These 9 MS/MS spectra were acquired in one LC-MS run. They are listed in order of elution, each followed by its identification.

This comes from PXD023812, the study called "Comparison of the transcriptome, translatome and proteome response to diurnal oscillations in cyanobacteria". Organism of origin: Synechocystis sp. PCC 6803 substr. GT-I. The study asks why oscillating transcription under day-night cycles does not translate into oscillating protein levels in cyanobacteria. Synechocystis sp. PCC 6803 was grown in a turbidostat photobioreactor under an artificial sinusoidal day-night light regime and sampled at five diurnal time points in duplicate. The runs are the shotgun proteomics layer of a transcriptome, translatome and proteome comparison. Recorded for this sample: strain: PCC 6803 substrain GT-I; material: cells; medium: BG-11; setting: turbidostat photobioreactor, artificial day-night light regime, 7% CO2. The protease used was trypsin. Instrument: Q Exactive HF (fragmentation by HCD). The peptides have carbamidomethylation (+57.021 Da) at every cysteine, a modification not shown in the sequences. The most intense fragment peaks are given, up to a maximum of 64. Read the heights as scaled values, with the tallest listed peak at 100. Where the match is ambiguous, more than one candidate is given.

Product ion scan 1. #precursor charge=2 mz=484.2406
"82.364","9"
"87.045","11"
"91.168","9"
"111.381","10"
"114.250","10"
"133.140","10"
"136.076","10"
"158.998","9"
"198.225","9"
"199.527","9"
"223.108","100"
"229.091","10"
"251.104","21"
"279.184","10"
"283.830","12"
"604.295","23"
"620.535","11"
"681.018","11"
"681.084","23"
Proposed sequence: SYLEAQEK
Probability: 90%
Precursor error: +0.8 ppm | Bonds covered: 2 of 7 | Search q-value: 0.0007 | Stretches of unproven order: S1-Y2, E4-K8
Peak assignments:
mz,ion
604.295,y5
251.104,b2 +SY
223.108,a2
136.076,imm. Y

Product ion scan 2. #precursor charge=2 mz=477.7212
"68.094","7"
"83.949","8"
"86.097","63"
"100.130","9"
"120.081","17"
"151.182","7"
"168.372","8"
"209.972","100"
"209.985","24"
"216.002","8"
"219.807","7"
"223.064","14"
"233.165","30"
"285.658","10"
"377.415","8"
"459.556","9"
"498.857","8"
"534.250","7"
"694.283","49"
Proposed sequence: IFCTEER
Probability: 90%
Precursor error: +0.2 ppm | Bonds covered: 2 of 6 | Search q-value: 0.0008 | Stretches of unproven order: I1-F2, T4-R7
Peak assignments:
mz,ion
534.250,y4
694.283,y5 +C
233.165,a2
86.097,imm. L/I
120.081,imm. F

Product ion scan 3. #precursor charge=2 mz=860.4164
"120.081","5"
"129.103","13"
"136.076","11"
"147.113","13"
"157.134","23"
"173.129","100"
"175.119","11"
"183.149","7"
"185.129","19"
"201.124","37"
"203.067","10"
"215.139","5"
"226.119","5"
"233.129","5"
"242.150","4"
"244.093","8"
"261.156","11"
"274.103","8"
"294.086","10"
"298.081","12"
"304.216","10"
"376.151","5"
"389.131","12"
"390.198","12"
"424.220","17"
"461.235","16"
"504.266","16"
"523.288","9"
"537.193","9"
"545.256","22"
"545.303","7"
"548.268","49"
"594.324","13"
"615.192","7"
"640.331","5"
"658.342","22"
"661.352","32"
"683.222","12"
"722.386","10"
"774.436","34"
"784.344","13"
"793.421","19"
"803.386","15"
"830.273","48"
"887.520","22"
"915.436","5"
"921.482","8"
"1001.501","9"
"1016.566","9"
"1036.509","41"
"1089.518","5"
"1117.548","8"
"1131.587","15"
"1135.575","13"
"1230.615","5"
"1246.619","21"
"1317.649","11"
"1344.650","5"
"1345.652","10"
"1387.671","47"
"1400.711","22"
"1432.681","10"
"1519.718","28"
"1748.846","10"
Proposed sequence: SISDADDEILLSANEK
Probability: 99%
Precursor error: -1.6 ppm | Bonds covered: 13 of 15 | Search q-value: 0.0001 | Stretches of unproven order: S1-I2, N14-E15
Peak assignments:
mz,ion
147.113,y1 +K
390.198,y3 +NE
461.235,y4 +A
548.268,y5 +S
661.352,y6 +L
774.436,y7 +L
887.520,y8 +I
1016.566,y9 +E
1131.587,y10 +D
1246.619,y11 +D
1317.649,y12 +A
1432.681,y13 +D
1519.718,y14 +S
201.124,b2 +SI
129.103,y1-H2O
173.129,a2
274.103,internal-SDA
389.131,internal-SDAD

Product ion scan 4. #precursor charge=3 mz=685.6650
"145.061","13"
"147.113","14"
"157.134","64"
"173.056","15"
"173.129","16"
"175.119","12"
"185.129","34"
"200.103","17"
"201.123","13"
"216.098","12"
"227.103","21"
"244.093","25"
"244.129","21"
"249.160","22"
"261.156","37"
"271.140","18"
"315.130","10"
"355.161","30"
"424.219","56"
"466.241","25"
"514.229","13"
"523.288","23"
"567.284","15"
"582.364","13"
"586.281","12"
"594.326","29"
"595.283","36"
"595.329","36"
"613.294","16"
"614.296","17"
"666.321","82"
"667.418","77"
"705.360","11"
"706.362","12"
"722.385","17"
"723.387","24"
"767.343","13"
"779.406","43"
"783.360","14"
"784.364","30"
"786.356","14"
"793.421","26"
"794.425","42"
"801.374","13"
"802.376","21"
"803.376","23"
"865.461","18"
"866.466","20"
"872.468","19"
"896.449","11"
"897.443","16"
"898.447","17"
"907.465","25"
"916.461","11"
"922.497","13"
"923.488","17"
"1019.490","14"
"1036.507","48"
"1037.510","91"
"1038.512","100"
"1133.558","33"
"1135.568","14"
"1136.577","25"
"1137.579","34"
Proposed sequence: IYGTAWETPEQLAEYQR
Probability: 99%
Precursor error: -0.7 ppm | Bonds covered: 8 of 16 | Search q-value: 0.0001 | Stretches of unproven order: I1-T8, Y15-Q16
Peak assignments:
mz,ion
175.119,y1 +R
466.241,y3 +YQ
595.283,y4 +E
666.321,y5 +A
779.406,y6 +L
907.465,y7 +Q
1036.507,y8 +E
1133.558,y9 +P
567.284,y9²⁺
1019.490,b9
802.376,y13-NH3²⁺
803.376,b7-H2O
249.160,a2
355.161,internal-PEQ
514.229,internal-WETP

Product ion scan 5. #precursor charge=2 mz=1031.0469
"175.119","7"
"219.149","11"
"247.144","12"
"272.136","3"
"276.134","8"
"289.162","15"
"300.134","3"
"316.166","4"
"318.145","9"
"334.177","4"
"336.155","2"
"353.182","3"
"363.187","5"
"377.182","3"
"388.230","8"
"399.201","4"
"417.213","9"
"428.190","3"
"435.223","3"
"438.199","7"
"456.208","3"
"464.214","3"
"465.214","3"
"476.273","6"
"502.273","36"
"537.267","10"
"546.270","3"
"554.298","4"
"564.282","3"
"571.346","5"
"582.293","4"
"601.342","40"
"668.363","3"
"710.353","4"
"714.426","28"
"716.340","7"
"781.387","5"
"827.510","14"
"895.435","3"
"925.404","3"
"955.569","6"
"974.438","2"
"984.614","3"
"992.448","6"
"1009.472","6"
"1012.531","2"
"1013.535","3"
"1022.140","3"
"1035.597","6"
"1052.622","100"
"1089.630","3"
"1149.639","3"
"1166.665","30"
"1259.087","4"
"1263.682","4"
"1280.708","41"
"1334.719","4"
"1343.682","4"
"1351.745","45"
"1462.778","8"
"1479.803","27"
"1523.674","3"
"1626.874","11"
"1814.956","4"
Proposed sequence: VFSTFQANNPQLIVNVNR
Probability: 99%
Precursor error: -0.5 ppm | Bonds covered: 16 of 17 | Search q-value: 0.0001 | Stretches of unproven order: V1-F2
Peak assignments:
mz,ion
175.119,y1 +R
289.162,y2 +N
388.230,y3 +V
502.273,y4 +N
601.342,y5 +V
714.426,y6 +I
827.510,y7 +L
955.569,y8 +Q
1052.622,y9 +P
1166.665,y10 +N
1280.708,y11 +N
1351.745,y12 +A
1479.803,y13 +Q
1626.874,y14 +F
1814.956,y16 +ST
247.144,b2 +VF
334.177,b3 +S
435.223,b4 +T
582.293,b5 +F
710.353,b6 +Q
781.387,b7 +A
895.435,b8 +N
1009.472,b9 +N
272.136,y2-NH3
1035.597,y9-NH3
1149.639,y10-NH3
1263.682,y11-NH3
1334.719,y12-NH3
1462.778,y13-NH3
316.166,b3-H2O
417.213,b4-H2O
564.282,b5-H2O
992.448,b9-NH3
219.149,a2
554.298,a5
276.134,internal-FQ
318.145,internal-FST-H2O
336.155,internal-FST
377.182,internal-TFQ
428.190,internal-QANN
464.214,internal-STFQ

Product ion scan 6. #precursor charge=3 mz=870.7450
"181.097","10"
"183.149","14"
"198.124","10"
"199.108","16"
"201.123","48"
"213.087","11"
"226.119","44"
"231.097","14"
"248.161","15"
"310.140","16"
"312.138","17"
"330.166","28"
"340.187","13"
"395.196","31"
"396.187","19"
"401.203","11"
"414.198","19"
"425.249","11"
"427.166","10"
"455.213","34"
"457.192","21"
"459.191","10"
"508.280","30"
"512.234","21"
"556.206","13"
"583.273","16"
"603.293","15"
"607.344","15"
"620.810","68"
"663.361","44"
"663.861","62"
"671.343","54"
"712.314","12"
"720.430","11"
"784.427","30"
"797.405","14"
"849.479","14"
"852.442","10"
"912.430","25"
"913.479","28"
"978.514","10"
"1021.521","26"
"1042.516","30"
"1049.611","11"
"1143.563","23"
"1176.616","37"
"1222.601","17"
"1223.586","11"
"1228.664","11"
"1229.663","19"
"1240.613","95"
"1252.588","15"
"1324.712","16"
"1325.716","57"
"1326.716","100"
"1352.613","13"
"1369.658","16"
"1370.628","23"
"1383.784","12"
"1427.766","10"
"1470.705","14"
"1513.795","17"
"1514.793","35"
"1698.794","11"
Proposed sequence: SIEAGPLEDPMTEPTEEIYLM[Oxidation]TK
Probability: 99%
Precursor error: +0.1 ppm | Bonds covered: 15 of 22 | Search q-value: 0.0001 | Stretches of unproven order: S1-I2, G5-E8, P10-M11, T22-K23
Peak assignments:
mz,ion
248.161,y2 +TK
395.196,y3 +M[Oxidation]
508.280,y4 +L
671.343,y5 +Y
784.427,y6 +I
1042.516,y8 +EE
1143.563,y9 +T
1240.613,y10 +P
620.810,y10²⁺
1369.658,y11 +E
1470.705,y12 +T
1698.794,y14 +PM
201.123,b2 +SI
330.166,b3 +E
401.203,b4 +A
797.405,b8
912.430,b9 +D
607.344,y5-CH4SO
720.430,y6-CH4SO
978.514,y8-CH4SO
1176.616,y10-CH4SO
1222.601,y10-H2O
1223.586,y10-NH3
1352.613,b13-H2O
181.097,internal-PT-H2O
199.108,internal-PT
213.087,internal-DP
226.119,internal-AGP
231.097,internal-TE
340.187,internal-PLE
455.213,internal-PLED
457.192,internal-EPTE
459.191,internal-PMTE

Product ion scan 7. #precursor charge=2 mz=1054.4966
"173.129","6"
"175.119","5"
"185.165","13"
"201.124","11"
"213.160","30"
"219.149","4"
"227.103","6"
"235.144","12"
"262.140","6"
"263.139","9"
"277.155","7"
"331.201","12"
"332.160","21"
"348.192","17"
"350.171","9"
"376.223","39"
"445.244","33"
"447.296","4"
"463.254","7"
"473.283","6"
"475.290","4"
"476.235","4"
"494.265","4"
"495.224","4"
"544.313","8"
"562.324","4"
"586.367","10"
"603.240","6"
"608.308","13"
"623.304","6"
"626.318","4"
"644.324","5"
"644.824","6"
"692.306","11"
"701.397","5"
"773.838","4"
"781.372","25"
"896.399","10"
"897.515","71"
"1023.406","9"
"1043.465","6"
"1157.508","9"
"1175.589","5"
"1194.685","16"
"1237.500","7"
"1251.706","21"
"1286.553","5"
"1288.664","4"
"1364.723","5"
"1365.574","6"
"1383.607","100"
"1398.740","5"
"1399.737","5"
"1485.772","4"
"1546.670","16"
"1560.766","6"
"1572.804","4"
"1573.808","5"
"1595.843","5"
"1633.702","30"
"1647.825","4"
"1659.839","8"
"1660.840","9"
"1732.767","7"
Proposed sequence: VLYVSYPENFDGTFDVDK
Probability: 99%
Precursor error: +0.0 ppm | Bonds covered: 13 of 17 | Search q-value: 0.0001 | Stretches of unproven order: V1-L2, G12-T13, D15-V16, D17-K18
Peak assignments:
mz,ion
262.140,y2 +DK
476.235,y4 +DV
623.304,y5 +F
781.372,y7 +GT
896.399,y8 +D
1043.465,y9 +F
1157.508,y10 +N
1286.553,y11 +E
1383.607,y12 +P
692.306,y12²⁺
1546.670,y13 +Y
773.838,y13²⁺
1633.702,y14 +S
1732.767,y15 +V
213.160,b2 +VL
376.223,b3 +Y
475.290,b4 +V
562.324,b5 +S
544.313,b5-H2O
185.165,a2
447.296,a4
227.103,internal-PE
235.144,internal-YV-CO
263.139,internal-YV
277.155,internal-LY
332.160,internal-YVS-H2O
350.171,internal-YVS
463.254,internal-LYVS
603.240,internal-PENFD
Further peaks fit a co-eluting peptide: TVFVSSSM[Oxidation]GPSIPVDINALR/2 at m/z 1053.55, with y1 175.119, b2 201.124, b3 348.192, y4 473.283, y5 586.367, y6 701.397, y8 897.515, y11 1194.685, y12 1251.706, y13 1398.740, y14 1485.772, y15 1572.804, y16 1659.839

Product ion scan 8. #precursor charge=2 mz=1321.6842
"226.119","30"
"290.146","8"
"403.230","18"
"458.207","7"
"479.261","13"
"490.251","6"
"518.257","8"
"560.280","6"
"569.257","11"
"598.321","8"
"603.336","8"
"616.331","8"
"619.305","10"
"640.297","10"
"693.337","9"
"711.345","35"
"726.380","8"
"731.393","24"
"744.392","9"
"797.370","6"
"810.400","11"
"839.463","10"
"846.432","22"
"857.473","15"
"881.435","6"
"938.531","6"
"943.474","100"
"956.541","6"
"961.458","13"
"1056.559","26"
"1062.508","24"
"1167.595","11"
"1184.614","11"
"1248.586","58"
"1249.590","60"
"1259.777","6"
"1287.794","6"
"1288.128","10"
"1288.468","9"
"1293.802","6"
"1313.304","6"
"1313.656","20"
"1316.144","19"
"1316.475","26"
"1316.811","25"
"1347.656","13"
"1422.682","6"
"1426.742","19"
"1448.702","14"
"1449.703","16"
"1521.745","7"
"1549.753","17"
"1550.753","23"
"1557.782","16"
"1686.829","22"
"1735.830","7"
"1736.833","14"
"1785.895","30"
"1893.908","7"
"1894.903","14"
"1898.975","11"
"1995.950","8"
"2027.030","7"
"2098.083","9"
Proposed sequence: TITTQAQIVEMLEQLPDGALDEVK
Probability: 99%
Precursor error: +0.7 ppm | Bonds covered: 14 of 23 | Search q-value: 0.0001 | Stretches of unproven order: T1-Q5, P16-D17, G18-A19, D21-K24
Peak assignments:
mz,ion
490.251,y4
603.336,y5 +L
731.393,y7 +GA
943.474,y9 +PD
1056.559,y10 +L
1184.614,y11 +Q
1313.656,y12 +E
1426.742,y13 +L
1557.782,y14 +M
1686.829,y15 +E
1785.895,y16 +V
1898.975,y17 +I
2027.030,y18 +Q
2098.083,y19 +A
616.331,b6
744.392,b7 +Q
857.473,b8 +I
956.541,b9 +V
1167.595,y11-NH3
598.321,b6-H2O
726.380,b7-H2O
839.463,b8-H2O
938.531,b9-H2O
569.257,internal-PDGALD
Further peaks fit a co-eluting peptide: MTPQPGVPAEEAAAAVAAESSTGTWTTVWTDNLTDLDR/3 at m/z 1320.62, with y2 290.146, y3 403.230, b4 458.207, y4 518.257, y5 619.305, b7 711.345, y7 846.432, y8 961.458, y9 1062.508, y10 1248.586, y11 1347.656, y12 1448.702, y13 1549.753, y14 1735.830, y16 1893.908

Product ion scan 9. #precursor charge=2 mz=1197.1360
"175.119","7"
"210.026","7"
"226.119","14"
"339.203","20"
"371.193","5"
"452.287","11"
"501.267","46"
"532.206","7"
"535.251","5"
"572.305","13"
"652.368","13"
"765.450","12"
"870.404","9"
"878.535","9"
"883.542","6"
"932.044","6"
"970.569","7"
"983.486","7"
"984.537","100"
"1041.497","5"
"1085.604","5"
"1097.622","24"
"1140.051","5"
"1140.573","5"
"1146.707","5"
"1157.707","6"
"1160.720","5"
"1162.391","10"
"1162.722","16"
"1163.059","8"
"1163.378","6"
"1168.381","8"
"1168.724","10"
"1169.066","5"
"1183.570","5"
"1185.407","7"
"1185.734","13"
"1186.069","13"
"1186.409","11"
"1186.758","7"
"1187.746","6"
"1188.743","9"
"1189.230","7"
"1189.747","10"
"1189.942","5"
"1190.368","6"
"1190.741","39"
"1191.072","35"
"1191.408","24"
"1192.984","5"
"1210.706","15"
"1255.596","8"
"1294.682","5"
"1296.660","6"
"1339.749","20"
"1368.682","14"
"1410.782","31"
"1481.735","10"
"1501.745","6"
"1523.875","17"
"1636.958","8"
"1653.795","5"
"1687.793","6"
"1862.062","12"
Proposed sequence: VDMGEPQLLAELIPTTLAPAGEK
Probability: 90%
Precursor error: +0.6 ppm | Bonds covered: 10 of 22 | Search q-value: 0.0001 | Stretches of unproven order: V1-E5, P6-Q7, P14-L17, P19-K23
Peak assignments:
mz,ion
501.267,y5
572.305,y6 +A
984.537,y10
1097.622,y11 +I
1210.706,y12 +L
1339.749,y13 +E
1410.782,y14 +A
1523.875,y15 +L
1636.958,y16 +L
1862.062,y18 +PQ
532.206,b5
870.404,b8 +PQL
983.486,b9 +L
1183.570,b11 +AE
1296.660,b12 +L
226.119,internal-PQ
339.203,internal-PQL
452.287,internal-PQLL
652.368,internal-PQLLAE